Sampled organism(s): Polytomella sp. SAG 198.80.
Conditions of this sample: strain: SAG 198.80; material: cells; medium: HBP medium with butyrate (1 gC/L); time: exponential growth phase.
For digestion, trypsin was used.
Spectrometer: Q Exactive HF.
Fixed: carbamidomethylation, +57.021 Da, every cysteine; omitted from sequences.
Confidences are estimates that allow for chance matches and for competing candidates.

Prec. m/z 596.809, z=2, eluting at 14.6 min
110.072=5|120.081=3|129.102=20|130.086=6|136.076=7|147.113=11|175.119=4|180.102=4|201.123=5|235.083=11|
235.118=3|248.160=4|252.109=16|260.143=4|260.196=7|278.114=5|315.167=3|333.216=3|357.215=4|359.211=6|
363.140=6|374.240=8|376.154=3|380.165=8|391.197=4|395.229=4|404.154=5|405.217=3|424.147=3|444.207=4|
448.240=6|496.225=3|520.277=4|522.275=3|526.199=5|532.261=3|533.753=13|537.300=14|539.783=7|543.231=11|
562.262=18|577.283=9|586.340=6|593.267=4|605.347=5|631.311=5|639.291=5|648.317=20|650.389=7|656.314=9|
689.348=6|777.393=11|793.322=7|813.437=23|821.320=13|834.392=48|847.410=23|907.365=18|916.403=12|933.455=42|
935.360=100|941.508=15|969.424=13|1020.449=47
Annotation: 147.113: y1, 333.216: y3, 448.240: y4, 577.283: y5, 648.317: y6, 834.392: y7, 260.143: b2, 359.211: b3, 129.102: y1-18, 130.086: y1-17, 522.275: y9-18^2
Call: MKVWAEDSVK
Probability correct: 0.90
Formula: C53H85N13O16S; Theoretical neutral mass: 1191.5958 Da; Intensity explained: 19%; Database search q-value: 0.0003; Source protein: 60S ribosomal protein L18a (PPAR00522_LOCUS14045, A0A7S0YJ75); Protein positions: 32-41; Precursor neutral mass: 1191.603 Da